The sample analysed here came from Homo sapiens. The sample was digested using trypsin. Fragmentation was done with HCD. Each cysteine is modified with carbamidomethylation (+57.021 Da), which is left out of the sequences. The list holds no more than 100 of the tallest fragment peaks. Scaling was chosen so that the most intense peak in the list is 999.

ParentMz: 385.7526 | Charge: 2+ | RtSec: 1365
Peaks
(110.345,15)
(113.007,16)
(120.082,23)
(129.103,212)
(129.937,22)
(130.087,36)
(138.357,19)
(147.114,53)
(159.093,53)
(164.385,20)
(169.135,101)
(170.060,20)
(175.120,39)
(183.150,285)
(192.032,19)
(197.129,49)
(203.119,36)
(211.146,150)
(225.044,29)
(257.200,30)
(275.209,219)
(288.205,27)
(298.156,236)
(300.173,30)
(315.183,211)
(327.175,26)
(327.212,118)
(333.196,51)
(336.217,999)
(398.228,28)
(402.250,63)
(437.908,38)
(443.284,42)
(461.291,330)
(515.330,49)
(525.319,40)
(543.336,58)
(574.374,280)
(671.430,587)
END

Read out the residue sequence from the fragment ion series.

Charge 2+ and m/z 385.7526 put the neutral mass of the precursor at 769.491 Da.

y series from the C-terminal end, starting value H2O + H+ (19.018):
y1 147.114: +128.096 = K
y2 275.209: +128.095 = K
y3 461.291: +186.082 = W
y4 574.374: +113.083 = L/I
y5 671.430: +97.056 = P
Mass difference, last y ion to MH+: 99.07 = V

Result: VPIWKK, 769.485 Da (calculated). Telling L from I takes more than these masses.

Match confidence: firm, 99%
Peak assignments: 129.103 -> y1-H2O; 130.087 -> y1-NH3; 147.114 -> y1; 159.093 -> immonium W; 169.135 -> a2; 183.150 -> int. PI-CO; 197.129 -> b2; 211.146 -> int. PI; 257.200 -> y2-H2O; 275.209 -> y2; 300.173 -> int. IW; 315.183 -> int. WK; 336.217 -> y5++; 461.291 -> y3; 525.319 -> int. PIWK; 574.374 -> y4; 671.430 -> y5